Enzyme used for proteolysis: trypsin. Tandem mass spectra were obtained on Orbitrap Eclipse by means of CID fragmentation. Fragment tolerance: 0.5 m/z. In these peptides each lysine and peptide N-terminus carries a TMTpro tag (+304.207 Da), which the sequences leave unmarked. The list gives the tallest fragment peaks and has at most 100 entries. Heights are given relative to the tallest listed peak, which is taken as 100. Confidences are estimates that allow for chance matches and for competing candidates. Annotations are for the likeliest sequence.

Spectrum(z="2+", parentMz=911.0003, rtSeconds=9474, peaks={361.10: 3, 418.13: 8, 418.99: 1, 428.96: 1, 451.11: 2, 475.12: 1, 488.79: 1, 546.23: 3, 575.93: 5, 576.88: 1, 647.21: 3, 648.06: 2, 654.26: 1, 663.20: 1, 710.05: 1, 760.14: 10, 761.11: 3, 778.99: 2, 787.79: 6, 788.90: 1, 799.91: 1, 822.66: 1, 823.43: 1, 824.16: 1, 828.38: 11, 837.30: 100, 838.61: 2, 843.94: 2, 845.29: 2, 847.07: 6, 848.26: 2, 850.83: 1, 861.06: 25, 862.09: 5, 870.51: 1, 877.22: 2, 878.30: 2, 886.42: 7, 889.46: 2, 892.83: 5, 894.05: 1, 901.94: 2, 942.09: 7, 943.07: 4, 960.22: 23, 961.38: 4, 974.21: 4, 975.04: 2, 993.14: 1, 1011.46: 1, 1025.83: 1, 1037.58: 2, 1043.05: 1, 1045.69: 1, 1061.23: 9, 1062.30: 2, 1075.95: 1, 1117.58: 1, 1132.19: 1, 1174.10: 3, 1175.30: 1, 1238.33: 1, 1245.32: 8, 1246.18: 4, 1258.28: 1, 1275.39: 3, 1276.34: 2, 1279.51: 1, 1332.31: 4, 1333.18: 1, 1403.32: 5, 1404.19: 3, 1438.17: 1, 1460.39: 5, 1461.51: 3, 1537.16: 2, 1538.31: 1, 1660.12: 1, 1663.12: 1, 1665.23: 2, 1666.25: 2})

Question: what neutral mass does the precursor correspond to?
Neutral mass: 1819.986 Da; formula: (m/z − 1.00728) × 2.

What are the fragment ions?
| m/z | ion |
|---|---|
| 361.10 | y3 |
| 418.13 | b1 |
| 418.99 | b1 iso1 |
| 546.23 | b3 |
| 575.93 | y5 |
| 576.88 | y5 iso1 |
| 647.21 | b4 |
| 760.14 | b5 |
| 761.11 | b5 iso1 |
| 843.94 | y8-NH3 |
| 847.07 | b6 |
| 848.26 | b6 iso1 |
| 861.06 | y8 |
| 862.09 | y8 iso1 |
| 960.22 | b7 |
| 961.38 | b7 iso1 |
| 974.21 | y9 |
| 975.04 | y9 iso1 |
| 1061.23 | y10 |
| 1062.30 | y10 iso1 |
| 1174.10 | y11 |
| 1175.30 | y11 iso1 |
| 1245.32 | b10 |
| 1246.18 | b10 iso1 |
| 1275.39 | y12 |
| 1276.34 | y12 iso1 |
| 1332.31 | b11 |
| 1333.18 | b11 iso1 |
| 1403.32 | y14 |
| 1404.19 | y14 iso1 |
| 1460.39 | b12 |
| 1461.51 | b12 iso1 |

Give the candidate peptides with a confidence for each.
IGATLSIDGLSQNVE [0.99]

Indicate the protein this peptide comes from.
Gp19.4 (19.4, B6V2R5), residues 110 to 124.

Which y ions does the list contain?
y3, y5, y8, y9, y10, y11, y12 and y14.

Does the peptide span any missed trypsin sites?
No.

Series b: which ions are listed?
b1, b3, b4, b5, b6, b7, b10, b11 and b12.